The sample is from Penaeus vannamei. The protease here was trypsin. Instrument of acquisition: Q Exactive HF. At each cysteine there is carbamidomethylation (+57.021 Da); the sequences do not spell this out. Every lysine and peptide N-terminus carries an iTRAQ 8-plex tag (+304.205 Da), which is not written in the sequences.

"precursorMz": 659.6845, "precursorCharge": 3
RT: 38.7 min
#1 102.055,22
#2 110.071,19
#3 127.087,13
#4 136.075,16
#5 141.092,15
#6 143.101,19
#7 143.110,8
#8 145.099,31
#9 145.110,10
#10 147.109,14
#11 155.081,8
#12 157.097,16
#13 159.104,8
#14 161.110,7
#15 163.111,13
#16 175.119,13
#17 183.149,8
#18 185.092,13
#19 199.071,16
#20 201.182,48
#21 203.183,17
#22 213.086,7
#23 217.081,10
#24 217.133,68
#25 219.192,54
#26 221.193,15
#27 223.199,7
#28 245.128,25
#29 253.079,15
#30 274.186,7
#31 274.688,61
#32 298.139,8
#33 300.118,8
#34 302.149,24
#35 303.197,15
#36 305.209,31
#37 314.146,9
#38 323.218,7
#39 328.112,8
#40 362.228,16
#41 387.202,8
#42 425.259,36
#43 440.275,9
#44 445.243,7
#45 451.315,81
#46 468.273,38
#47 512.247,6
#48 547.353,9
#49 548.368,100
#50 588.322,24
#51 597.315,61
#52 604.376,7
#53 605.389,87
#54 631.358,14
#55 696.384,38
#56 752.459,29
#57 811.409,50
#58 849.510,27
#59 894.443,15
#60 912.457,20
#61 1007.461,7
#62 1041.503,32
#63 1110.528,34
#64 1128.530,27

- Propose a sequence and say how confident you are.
  YEVDTESPFGPK
Match probability: 99%

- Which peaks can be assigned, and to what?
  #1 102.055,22 [immonium E]
#2 110.071,19 [n/a]
#3 127.087,13 [int(GP-CO)]
#4 136.075,16 [immonium Y]
#5 141.092,15 [n/a]
#6 143.101,19 [n/a]
#7 143.110,8 [n/a]
#8 145.099,31 [n/a]
#9 145.110,10 [n/a]
#10 147.109,14 [n/a]
#11 155.081,8 [int(GP)]
#12 157.097,16 [int(SP-CO)]
#13 159.104,8 [n/a]
#14 161.110,7 [n/a]
#15 163.111,13 [n/a]
#16 175.119,13 [n/a]
#17 183.149,8 [n/a]
#18 185.092,13 [int(SP)]
#19 199.071,16 [int(DT-H2O)]
#20 201.182,48 [n/a]
#21 203.183,17 [n/a]
#22 213.086,7 [n/a]
#23 217.081,10 [int(DT)]
#24 217.133,68 [int(PF-CO)]
#25 219.192,54 [n/a]
#26 221.193,15 [n/a]
#27 223.199,7 [n/a]
#28 245.128,25 [int(PF)]
#29 253.079,15 [n/a]
#30 274.186,7 [n/a]
#31 274.688,61 [y2++]
#32 298.139,8 [n/a]
#33 300.118,8 [n/a]
#34 302.149,24 [int(PFG)]
#35 303.197,15 [y3++]
#36 305.209,31 [whole tag]
#37 314.146,9 [n/a]
#38 323.218,7 [n/a]
#39 328.112,8 [n/a]
#40 362.228,16 [n/a]
#41 387.202,8 [n/a]
#42 425.259,36 [y5++]
#43 440.275,9 [a1]
#44 445.243,7 [n/a]
#45 451.315,81 [y1]
#46 468.273,38 [b1]
#47 512.247,6 [n/a]
#48 547.353,9 [n/a]
#49 548.368,100 [y2]
#50 588.322,24 [n/a]
#51 597.315,61 [b2]
#52 604.376,7 [n/a]
#53 605.389,87 [y3]
#54 631.358,14 [n/a]
#55 696.384,38 [b3]
#56 752.459,29 [y4]
#57 811.409,50 [b4]
#58 849.510,27 [y5]
#59 894.443,15 [b5-H2O]
#60 912.457,20 [b5]
#61 1007.461,7 [n/a]
#62 1041.503,32 [b6]
#63 1110.528,34 [b7-H2O]
#64 1128.530,27 [b7]

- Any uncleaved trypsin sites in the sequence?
  No missed sites.

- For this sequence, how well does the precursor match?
  Error -1.8 ppm vs. calculated m/z 659.6857.

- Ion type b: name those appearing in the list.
  b1, b2, b3, b4, b5, b6 and b7.